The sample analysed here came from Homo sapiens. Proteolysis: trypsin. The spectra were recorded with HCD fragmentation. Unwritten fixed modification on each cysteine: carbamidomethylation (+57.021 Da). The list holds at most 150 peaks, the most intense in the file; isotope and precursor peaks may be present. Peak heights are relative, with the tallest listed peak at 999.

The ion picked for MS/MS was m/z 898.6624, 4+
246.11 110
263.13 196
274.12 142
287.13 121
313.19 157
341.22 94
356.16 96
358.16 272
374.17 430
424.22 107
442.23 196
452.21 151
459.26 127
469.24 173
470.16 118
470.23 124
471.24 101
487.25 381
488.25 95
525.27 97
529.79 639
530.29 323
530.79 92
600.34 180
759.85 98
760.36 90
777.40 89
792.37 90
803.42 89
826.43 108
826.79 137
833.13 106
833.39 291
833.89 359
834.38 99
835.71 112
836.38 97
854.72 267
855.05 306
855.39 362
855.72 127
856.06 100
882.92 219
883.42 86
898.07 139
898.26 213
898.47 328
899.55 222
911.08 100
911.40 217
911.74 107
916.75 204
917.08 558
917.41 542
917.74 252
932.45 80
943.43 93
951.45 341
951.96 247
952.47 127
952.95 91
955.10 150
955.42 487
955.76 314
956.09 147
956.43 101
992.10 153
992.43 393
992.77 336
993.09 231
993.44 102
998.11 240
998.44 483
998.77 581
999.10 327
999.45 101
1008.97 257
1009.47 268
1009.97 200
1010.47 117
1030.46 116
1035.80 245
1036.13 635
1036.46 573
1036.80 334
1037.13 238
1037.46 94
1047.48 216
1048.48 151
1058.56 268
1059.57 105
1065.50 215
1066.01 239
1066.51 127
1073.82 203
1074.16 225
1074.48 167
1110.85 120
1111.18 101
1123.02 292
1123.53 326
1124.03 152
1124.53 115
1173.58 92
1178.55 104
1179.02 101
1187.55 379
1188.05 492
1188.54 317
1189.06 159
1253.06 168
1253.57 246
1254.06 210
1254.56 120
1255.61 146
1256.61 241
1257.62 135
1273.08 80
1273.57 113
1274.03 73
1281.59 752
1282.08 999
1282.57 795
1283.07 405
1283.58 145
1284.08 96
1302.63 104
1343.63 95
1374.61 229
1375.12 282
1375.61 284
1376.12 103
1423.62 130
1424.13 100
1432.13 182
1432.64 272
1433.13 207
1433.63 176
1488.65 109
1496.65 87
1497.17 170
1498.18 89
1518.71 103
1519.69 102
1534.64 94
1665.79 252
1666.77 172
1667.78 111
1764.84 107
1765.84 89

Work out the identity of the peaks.
y3 +NYK 424.22, y4 +T 525.27, y4^2 263.13, y8 1058.56, y8^2 529.79, y9 +D 1173.58, y10 +E 1302.63, y12 +SE 1518.71, y12^2 759.85, y13 +F 1665.79, y13^2 833.39, y14 +V 1764.84, y14^2 882.92, y15^2 +H 951.45, y16^2 +D 1008.97, y17^2 +I 1065.50, y18^2 +D 1123.02, y19^2 +E 1187.55, y20^2 +M 1253.06, y20^3 835.71, y21^2 +G 1281.59, y21^3 854.72, y22^2 +W 1374.61, y22^3 916.75, y23^2 +D 1432.13, y23^3 955.10, y24^2 +E 1496.65, y24^3 998.11, y25^3 +L 1035.80, b3 +SSA 246.11, b4 +Q 374.17, b5 +L 487.25, b6 +L 600.34, y19-18^2 1178.55, y19-17^2 1179.02, y23-17^2 1423.62, b4-18 356.16, b5-18 469.24, b5-17 470.23, b17-17^2 955.42, a5 459.26, int SAQ 287.13, int AQL 313.19, int LED 358.16, b5 13C 488.25, y8^2 13C 530.29, y8^2 13C2 530.79, y12^2 13C 760.36, y13^2 13C 833.89, y21^3 13C 855.05, y21^3 13C2 855.39, y21^3 13C3 855.72, y14^2 13C 883.42, y22^3 13C 917.08, y22^3 13C2 917.41, y22^3 13C3 917.74, y15^2 13C 951.96, y15^2 13C2 952.47, y24^3 13C 998.44, y24^3 13C2 998.77, y24^3 13C3 999.10, y16^2 13C 1009.47, y16^2 13C2 1009.97, y16^2 13C3 1010.47, y25^3 13C 1036.13, y25^3 13C2 1036.46, y25^3 13C3 1036.80, y8 13C 1059.57, y17^2 13C 1066.01, y17^2 13C2 1066.51, y18^2 13C 1123.53, y18^2 13C2 1124.03, y18^2 13C3 1124.53, y19^2 13C 1188.05, y19^2 13C2 1188.54, y20^2 13C 1253.57, y20^2 13C2 1254.06, y20^2 13C3 1254.56, y21^2 13C 1282.08, y21^2 13C2 1282.57, y21^2 13C3 1283.07, y22^2 13C 1375.12, y22^2 13C2 1375.61, y22^2 13C3 1376.12, y23-17^2 13C 1424.13, y23^2 13C 1432.64, y23^2 13C2 1433.13, y23^2 13C3 1433.63, y14 13C 1765.84

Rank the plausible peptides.
SSAQLLEDWGMEDIDHVFSEEDYRTLTNYK, confident

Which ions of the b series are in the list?
b3, b4, b5 and b6.

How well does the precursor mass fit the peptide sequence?
Calculation gives m/z 898.6610, hence an error of +1.6 ppm.

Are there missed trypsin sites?
Cleavage did not occur after R24; the total is 1.

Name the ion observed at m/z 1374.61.
The peak at m/z 1374.61 is the ion y22^2, which here means the last 22 residues (WGMEDIDHVFSEEDYRTLTNYK), charge 2+.